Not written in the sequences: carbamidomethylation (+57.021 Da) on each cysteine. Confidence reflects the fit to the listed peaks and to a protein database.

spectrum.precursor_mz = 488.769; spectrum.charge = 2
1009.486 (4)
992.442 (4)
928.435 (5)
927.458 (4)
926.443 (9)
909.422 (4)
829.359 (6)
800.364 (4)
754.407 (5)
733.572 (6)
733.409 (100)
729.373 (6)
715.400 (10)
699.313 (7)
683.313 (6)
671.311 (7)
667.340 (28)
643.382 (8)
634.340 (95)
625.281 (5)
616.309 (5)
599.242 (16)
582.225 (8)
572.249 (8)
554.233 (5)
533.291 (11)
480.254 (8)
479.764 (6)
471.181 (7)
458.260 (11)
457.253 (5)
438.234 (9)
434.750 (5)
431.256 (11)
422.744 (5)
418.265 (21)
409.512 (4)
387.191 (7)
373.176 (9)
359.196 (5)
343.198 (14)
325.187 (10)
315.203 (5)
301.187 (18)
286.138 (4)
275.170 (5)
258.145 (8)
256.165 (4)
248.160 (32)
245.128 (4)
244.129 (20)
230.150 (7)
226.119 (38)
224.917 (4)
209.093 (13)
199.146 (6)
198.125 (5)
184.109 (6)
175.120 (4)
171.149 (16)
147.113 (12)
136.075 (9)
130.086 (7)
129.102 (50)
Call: DKVTDGITK
Posterior probability: 99%
Molecular formula: C41H73N11O16
Intensity explained: 61%
Backbone bonds with an ion: 7 of 8
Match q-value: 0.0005
Taxon: Rattus norvegicus
Precursor neutral mass: 975.523 Da
Order not shown by the fragments: G6-I7
Explained peaks: 129.102 = y1-H2O; 130.086 = y1-NH3; 147.113 = y1; 226.119 = b2-H2O; 230.150 = y2-H2O; 244.129 = b2; 248.160 = y2; 258.145 = y5-H2O^2; 286.138 = internal DGI; 315.203 = a3; 325.187 = b3-H2O; 343.198 = b3; 418.265 = y4; 422.744 = y8-NH3^2; 431.256 = y8^2; 479.764 = p-H2O^2; 480.254 = p-NH3^2; 533.291 = y5; 634.340 = y6; 715.400 = y7-H2O; 729.373 = b7; 733.409 = y7

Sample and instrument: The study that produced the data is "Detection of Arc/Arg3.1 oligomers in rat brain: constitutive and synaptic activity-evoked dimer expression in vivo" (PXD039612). The sample material stems from Rattus norvegicus. For digestion, trypsin was used. Fragmentation by HCD; spectra measured on Orbitrap Exploris 480.